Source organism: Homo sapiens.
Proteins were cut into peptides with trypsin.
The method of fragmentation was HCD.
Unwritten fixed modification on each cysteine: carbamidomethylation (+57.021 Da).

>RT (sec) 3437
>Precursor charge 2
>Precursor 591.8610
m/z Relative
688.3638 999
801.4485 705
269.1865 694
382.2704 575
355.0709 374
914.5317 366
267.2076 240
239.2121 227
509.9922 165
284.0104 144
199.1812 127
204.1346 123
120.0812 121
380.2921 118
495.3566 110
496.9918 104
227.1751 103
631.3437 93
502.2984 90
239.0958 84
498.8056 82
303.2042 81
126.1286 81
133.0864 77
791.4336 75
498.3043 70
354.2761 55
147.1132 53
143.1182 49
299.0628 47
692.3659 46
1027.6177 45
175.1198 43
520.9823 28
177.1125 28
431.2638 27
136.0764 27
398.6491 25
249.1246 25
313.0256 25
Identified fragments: 147.1132 (y1 +K), 204.1346 (y2 +G), 303.2042 (y3 +V), 431.2638 (y4 +Q), 502.2984 (y5 +A), 631.3437 (y6 +E), 688.3638 (y7 +G), 801.4485 (y8 +L), 914.5317 (y9 +L), 1027.6177 (y10 +L), 269.1865 (b2 +[Acetyl]-IL), 382.2704 (b3 +L), 495.3566 (b4 +L), 354.2761 (a3), 199.1812 (int(LL-CO)), 227.1751 (int(LL))
Match: [Acetyl]-ILLLGEAQVGK (prob. 0.99)
Modified residues: acetylation on the N-terminus
Elemental formula: C54H95N13O16
Explained intensity: 65%
Protein match: Mitochondrial Rho GTPase 2 (RHOT2, Q8IXI1)
Precursor neutral mass: 1181.707 Da
Residues the ladder does not order: none